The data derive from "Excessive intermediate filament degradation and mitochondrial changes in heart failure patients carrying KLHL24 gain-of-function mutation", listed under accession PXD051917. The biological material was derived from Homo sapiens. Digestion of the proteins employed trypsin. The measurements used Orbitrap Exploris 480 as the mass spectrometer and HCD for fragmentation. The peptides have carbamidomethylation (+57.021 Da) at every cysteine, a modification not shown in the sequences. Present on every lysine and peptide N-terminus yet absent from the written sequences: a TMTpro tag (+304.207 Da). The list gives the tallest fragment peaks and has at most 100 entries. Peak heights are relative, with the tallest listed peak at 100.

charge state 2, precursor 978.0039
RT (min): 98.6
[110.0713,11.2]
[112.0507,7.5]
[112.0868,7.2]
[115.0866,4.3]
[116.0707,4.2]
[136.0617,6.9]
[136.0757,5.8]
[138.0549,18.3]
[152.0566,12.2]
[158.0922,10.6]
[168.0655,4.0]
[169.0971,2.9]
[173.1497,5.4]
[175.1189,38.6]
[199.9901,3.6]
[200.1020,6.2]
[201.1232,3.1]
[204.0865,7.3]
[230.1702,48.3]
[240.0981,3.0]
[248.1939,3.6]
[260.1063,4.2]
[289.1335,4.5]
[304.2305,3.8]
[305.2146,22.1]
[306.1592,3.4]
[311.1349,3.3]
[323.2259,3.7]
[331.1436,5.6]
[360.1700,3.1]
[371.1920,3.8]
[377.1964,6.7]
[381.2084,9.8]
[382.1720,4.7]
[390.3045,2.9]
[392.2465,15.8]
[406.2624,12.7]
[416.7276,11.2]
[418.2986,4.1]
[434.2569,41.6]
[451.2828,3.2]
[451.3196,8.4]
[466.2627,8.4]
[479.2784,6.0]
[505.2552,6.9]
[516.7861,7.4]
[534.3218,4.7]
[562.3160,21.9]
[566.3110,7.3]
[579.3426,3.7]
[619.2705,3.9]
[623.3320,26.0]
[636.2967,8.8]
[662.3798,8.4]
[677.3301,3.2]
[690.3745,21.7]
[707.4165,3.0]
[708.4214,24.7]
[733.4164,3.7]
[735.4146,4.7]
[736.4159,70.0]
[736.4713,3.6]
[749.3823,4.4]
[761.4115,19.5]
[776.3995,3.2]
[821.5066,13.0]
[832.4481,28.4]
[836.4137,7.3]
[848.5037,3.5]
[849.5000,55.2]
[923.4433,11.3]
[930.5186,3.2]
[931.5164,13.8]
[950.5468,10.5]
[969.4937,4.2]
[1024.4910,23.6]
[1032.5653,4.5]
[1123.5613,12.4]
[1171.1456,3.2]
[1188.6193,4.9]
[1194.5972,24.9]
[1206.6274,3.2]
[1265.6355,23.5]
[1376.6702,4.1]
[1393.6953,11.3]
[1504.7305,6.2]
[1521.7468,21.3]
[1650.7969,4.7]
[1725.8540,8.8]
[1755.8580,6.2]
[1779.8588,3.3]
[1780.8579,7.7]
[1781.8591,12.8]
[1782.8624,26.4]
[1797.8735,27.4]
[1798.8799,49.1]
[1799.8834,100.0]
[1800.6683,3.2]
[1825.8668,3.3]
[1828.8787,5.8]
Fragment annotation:
  175.1189 y1
  306.1592 y2
  377.1964 y3
  505.2552 y4
  636.2967 y5
  749.3823 y6
  836.4137 y7
  923.4433 y8
  1024.4910 y9
  1123.5613 y10
  1194.5972 y11
  1265.6355 y12
  1393.6953 y13
  1521.7468 y14
  434.2569 b1
  562.3160 b2
  690.3745 b3
  761.4115 b4
  832.4481 b5
  931.5164 b6
  1032.5653 b7
  1206.6274 b9
  158.0922 y1-NH3
  289.1335 y2-NH3
  360.1700 y3-NH3
  619.2705 y5-NH3
  1376.6702 y13-NH3
  1504.7305 y14-NH3
  1188.6193 b9-H2O
  406.2624 a1
  534.3218 a2
  662.3798 a3
  733.4164 a4
  969.4937 precursor-NH3^2+
  331.1436 internal-MQA
  112.0868 imm. R-NH3
  305.2146 cleaved tag
Proposed peptide: EQQAAVTSSIMQAMR
Match probability: 0.99
Alternative assignments: none
Modifications: only the fixed ones
Chemical formula: C74[13C]7H140N22[15N]2O27S2
Bond coverage: 14 of 14
Protein match: Enhancer of mRNA-decapping protein 4 (EDC4, Q6P2E9)
Residues: 1233-1247